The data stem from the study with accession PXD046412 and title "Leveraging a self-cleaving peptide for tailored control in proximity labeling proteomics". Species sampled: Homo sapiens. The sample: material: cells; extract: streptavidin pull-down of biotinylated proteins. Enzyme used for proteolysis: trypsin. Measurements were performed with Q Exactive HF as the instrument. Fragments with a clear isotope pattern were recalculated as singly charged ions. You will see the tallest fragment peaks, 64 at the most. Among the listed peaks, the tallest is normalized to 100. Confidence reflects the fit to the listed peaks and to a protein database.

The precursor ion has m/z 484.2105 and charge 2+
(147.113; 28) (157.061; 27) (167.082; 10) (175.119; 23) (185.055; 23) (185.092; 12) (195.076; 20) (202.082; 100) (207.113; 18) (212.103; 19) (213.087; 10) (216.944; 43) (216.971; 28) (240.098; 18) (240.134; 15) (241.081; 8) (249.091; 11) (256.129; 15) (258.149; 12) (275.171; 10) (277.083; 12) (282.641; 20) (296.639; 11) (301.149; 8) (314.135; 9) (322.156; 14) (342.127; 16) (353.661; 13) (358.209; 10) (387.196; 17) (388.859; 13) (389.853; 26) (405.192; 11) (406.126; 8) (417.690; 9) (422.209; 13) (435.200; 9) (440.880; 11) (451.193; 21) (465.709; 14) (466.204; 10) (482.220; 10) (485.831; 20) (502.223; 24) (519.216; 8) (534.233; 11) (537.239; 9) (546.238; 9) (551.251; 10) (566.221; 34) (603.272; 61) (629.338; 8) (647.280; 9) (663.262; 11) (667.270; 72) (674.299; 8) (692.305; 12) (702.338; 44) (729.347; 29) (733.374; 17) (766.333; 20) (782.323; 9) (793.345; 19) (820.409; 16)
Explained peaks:
175.119  y(1) +R
322.156  y(2) +M(ox)
451.193  y(3) +E
566.221  y(4) +D
667.270  y(5) +T
766.333  y(6) +V
202.082  b(2) +SN
301.149  b(3) +V
387.196  y(3)-CH4SO
502.223  y(4)-CH4SO
603.272  y(5)-CH4SO
702.338  y(6)-CH4SO
185.055  b(2)-NH3
Sequence: SNVTDEM(ox)R, 99%
Modifications: oxidation on M7 | Chemical formula: C36H62N12O17S | Matched intensity: 39% | Cleavages seen: 6 of 7 | Protein: Aldehyde dehydrogenase 1A1 (ALDH1A1, P00352) | Protein positions: 388-395 | Residues the ladder does not order: S1-N2